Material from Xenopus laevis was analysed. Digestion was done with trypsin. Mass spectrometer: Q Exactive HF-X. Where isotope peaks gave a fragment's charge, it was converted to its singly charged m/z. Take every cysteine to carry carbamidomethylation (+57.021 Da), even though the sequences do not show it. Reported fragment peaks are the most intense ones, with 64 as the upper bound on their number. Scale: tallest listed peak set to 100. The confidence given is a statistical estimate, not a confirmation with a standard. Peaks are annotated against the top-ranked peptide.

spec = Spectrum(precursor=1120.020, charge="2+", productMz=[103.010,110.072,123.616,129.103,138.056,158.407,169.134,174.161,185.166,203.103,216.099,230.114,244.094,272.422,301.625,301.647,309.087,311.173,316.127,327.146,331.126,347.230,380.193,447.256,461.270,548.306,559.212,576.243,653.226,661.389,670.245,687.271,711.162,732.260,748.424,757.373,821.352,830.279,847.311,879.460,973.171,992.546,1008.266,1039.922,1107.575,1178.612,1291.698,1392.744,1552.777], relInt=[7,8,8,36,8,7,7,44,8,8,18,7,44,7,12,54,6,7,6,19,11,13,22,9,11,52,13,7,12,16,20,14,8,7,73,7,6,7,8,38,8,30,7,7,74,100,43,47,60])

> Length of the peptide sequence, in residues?
Residues: 20.

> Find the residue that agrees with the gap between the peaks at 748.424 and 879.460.
They sit 131.036 apart, and that matches methionine (M) (residue mass 131.040).

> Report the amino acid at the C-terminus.
Lysine, written K.

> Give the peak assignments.
y3 +TVK at 347.230, y4 +N at 461.270, y5 +S at 548.306, y6 +L at 661.389, y7 +S at 748.424, y8 +M at 879.460, y9 +L at 992.546, y10 +D at 1107.575, y11 +A at 1178.612, y12 +L at 1291.698, y13 +T at 1392.744, y14 +C at 1552.777, b2 +NE at 244.094, b3 +S at 331.126, b5 +NN at 559.212, b6 +Q at 687.271, y1-H2O at 129.103, b6-NH3 at 670.245, b7-NH3 at 830.279, a2 at 216.099, int SNN at 316.127

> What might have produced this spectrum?
- NESNNQCTLADLMSLSNTVK, probability 0.99

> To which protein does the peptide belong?
Resistin-like beta (retn.1.S, A0A310UEM8), residues 18 to 37.

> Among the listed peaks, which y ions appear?
y3, y4, y5, y6, y7, y8, y9, y10, y11, y12, y13 and y14.

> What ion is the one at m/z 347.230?
The ion at m/z 347.230 is y3, corresponding to the last 3 residues (TVK), charge 1+.